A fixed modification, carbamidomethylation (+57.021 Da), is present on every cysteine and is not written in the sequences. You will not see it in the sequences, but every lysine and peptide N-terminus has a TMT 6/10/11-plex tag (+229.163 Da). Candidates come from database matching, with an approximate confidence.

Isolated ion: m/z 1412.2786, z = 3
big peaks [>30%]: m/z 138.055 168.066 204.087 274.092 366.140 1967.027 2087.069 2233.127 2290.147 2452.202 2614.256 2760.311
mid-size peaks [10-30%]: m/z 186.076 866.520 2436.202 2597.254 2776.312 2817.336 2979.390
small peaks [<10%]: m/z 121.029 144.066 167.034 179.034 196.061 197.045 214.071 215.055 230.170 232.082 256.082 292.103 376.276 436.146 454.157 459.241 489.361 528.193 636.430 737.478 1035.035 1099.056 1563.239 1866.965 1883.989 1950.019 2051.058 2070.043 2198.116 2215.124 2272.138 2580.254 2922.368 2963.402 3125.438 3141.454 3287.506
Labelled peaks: 376.276 = y(1), 489.361 = y(2), 636.430 = y(3), 737.478 = y(4), 866.520 = y(5), 459.241 = b(2), 138.055 = HexNAc fragment, 144.066 = HexNAc fragment, 168.066 = HexNAc-2H2O, 186.076 = HexNAc-H2O, 204.087 = HexNAc, 274.092 = NeuAc-H2O, 292.103 = NeuAc, 366.140 = HexHexNAc, 528.193 = Hex2HexNAc, 1883.989 = Y0, 2087.069 = Y1, 2233.127 = Y1+Fuc, 2290.147 = Y2, 2436.202 = Y2+Fuc, 2452.202 = Y3, 2614.256 = Y4, 2776.312 = Y5, 230.170 = intact tag
Interpretation: NDRN[Glycan:HexNAc4Hex5Fuc1NeuAc2]SSDETFLK
Match confidence: fairly high, 90%
Other contenders: none found
Theoretical neutral mass: 4233.8094 Da
Explained intensity: 77%
Cleavages seen: 6 of 11
Protein: Transmembrane glycoprotein NMB (GPNMB, Q14956)
Location: 246-257
Taxon: Homo sapiens
Measured neutral mass: 4233.814 Da
Order not shown by the fragments: N1-D2, R3-D7

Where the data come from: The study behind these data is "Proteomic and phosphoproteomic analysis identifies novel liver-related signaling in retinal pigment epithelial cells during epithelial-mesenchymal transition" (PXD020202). Source organism: Homo sapiens. The study examines early signaling and protein abundance changes during epithelial-mesenchymal transition of human induced pluripotent stem cell-derived retinal pigment epithelium monolayers. EMT was induced by enzymatic dissociation or by co-treatment with TGF-beta and TNF-alpha, and the proteome and phosphoproteome were measured at 1 hour and 12 hours. Ten samples were multiplexed with TMT 10-plex. Experimental condition: strain: hiPSC-derived retinal pigment epithelium (from IMR-90 fibroblast iPSCs); material: cells. enzyme=trypsin. Recorded on Q Exactive. Fragment peaks have been charge-reduced to 1+ wherever their charge could be determined.